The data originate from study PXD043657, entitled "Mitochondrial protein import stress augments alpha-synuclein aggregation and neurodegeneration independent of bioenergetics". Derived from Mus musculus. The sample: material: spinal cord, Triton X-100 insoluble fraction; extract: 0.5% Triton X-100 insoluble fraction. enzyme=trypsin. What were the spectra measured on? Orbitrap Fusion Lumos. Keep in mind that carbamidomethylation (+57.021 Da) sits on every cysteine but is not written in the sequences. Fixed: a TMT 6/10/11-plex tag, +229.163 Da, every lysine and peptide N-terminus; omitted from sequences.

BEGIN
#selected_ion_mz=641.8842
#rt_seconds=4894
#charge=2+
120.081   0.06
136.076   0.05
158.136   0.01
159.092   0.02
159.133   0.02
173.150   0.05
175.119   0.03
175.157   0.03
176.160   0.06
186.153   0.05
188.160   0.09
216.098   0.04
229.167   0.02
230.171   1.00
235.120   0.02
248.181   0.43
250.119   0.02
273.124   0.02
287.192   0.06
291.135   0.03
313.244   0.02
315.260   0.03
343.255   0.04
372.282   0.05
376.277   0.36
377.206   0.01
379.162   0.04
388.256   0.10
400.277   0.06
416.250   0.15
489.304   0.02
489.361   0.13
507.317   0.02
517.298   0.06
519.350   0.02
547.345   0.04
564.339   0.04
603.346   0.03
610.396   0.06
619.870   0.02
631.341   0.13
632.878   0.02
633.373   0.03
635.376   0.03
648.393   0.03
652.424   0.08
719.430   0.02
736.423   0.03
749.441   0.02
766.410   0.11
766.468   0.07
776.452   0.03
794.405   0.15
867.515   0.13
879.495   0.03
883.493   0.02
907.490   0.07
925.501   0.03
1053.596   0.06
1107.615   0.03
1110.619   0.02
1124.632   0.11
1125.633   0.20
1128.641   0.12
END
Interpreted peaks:
* 230.171 = intact tag
* 376.277 = y1
* 907.490 = b7
* 287.192 = b1
* 120.081 = immonium F
* 400.277 = b2
* 372.282 = a2
* 564.339 = y3
* 547.345 = b3
* 648.393 = b4
* 736.423 = y5
* 635.376 = y4
* 776.452 = b6
* 879.495 = a7
* 633.373 = p-NH3++
* 883.493 = y6
* 632.878 = p-H2O++
* 519.350 = a3
* 719.430 = b5
* 489.304 = y2-H2O
* 507.317 = y2
Interpretation: GLFTAGMK [99%]
Modifications: only the fixed ones | Monoisotopic mass: 1281.7521 Da | Explained intensity: 41% | Cleavages seen: 7 of 7 | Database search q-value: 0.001 | Source protein: Phosphatidate cytidylyltransferase, mitochondrial (Tamm41, Q3TUH1) | Species: Mus musculus | Precursor neutral mass: 1281.754 Da